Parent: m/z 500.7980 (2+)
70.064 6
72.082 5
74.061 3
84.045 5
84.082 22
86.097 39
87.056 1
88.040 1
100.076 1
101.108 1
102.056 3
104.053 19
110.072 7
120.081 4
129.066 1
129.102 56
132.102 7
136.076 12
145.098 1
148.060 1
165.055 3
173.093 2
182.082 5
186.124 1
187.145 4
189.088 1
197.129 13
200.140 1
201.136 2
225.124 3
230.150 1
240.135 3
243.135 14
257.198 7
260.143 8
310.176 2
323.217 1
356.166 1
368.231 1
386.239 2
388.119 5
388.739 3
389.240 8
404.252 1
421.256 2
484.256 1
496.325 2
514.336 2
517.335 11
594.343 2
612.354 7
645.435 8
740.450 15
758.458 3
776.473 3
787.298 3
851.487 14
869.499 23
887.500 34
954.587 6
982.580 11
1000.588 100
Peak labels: y1+ +L at 132.102; y3+ +KE at 389.240; y4+ +K at 517.335; y5+ +K at 645.435; y5++ at 323.217; y6+ +M at 776.473; y6++ at 388.739; b2+ +(pyro)-QL at 225.124; b3+ +M at 356.166; b4+ +K at 484.256; b5+ +K at 612.354; b6+ +K at 740.450; b7+ +E at 869.499; y2-H2O+ at 243.135; y6-H2O+ at 758.458; b5-H2O+ at 594.343; b7-H2O+ at 851.487; a1+ at 84.045; a2+ at 197.129; parent+ at 1000.588; int. KKE-H2O at 368.231; int. KKE at 386.239; int. KKKE at 514.336; immonium K-NH3 at 84.082; immonium L/I at 86.097; immonium K at 101.108; immonium E at 102.056; immonium M at 104.053
Interpretation: (pyro)-QLMKKKEL, 0.99
Modifications: cyclisation to pyroglutamate on the N-terminus; Bonds covered: 6 of 7; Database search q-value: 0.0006

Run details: The specimen is from Homo sapiens. Sample conditions: extract: MHC class I immunoprecipitated peptides. Enzyme: none (no digestion step). The instrument in this experiment was orbitrap.